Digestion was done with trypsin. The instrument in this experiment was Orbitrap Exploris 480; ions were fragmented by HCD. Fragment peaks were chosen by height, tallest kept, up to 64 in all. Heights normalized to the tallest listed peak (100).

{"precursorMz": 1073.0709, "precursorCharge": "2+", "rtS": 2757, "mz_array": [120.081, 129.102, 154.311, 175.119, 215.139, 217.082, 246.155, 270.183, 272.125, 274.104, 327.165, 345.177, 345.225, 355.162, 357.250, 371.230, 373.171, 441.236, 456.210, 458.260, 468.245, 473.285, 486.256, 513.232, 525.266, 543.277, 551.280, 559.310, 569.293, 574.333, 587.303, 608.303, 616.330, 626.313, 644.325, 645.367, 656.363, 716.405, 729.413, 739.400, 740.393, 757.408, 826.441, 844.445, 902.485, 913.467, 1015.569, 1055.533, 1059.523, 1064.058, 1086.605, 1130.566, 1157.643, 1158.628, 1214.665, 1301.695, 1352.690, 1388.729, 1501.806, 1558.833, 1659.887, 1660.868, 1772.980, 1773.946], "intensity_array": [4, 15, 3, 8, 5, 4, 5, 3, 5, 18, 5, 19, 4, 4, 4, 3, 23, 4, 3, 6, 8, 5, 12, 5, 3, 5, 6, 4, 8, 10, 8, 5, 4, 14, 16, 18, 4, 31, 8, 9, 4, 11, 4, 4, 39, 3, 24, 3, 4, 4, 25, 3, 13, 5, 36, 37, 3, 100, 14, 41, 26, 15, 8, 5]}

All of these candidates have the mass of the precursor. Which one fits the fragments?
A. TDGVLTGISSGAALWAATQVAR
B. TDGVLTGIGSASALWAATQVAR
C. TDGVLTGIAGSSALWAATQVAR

A = TDGVLTGISSGAALWAATQVAR. Series b and y, matched ions: 28 for A, 24 for B and 24 for C.

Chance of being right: 0.99
Fragment matches: 175.119: y1, 246.155: y2, 345.225: y3, 473.285: y4, 574.333: y5, 645.367: y6, 716.405: y7, 902.485: y8, 1015.569: y9, 1086.605: y10, 1157.643: y11, 1214.665: y12, 1301.695: y13, 1388.729: y14, 1501.806: y15, 1558.833: y16, 1659.887: y17, 1772.980: y18, 217.082: b2, 274.104: b3, 373.171: b4, 486.256: b5, 587.303: b6, 644.325: b7, 757.408: b8, 844.445: b9, 1059.523: b12, 1130.566: b13, 355.162: b4-H2O, 468.245: b5-H2O, 569.293: b6-H2O, 626.313: b7-H2O, 739.400: b8-H2O, 913.467: b10-H2O, 345.177: a4, 458.260: a5, 559.310: a6, 616.330: a7, 729.413: a8, 1064.058: p-H2O++, 215.139: int(LT), 270.183: int(GVL), 272.125: int(DGV), 371.230: int(GVLT)